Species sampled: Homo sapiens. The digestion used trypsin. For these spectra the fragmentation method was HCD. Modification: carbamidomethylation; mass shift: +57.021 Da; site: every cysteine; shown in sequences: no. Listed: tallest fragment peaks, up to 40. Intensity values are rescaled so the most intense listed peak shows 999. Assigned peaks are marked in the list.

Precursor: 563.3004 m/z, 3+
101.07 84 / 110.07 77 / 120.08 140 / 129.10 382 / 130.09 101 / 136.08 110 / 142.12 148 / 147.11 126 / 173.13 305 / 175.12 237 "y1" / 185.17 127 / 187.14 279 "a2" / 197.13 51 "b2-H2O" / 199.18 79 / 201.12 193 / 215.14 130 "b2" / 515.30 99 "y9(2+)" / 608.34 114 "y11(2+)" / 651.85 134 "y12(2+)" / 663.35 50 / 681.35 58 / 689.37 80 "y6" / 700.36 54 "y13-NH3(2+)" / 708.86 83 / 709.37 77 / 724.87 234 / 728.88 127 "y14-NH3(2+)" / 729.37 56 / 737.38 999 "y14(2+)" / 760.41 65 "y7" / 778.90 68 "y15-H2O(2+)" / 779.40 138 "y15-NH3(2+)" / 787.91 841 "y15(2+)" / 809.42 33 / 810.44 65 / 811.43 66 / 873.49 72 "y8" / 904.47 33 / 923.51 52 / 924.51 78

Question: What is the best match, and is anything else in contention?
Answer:
1) ITGNSGERLACGIIAR	99%

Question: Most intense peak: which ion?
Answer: The ion y14(2+) accounts for m/z 737.38: the last 14 residues (GNSGERLACGIIAR), charge 2+.

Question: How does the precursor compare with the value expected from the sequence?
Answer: That is an error of -2.5 ppm, since the calculated m/z is 563.3018.

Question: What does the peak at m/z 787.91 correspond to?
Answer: m/z 787.91 is labelled y15(2+), which refers to the last 15 residues (TGNSGERLACGIIAR), charge 2+.

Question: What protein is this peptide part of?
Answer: Copper chaperone for superoxide dismutase (CCS, O14618), residues 217 to 232.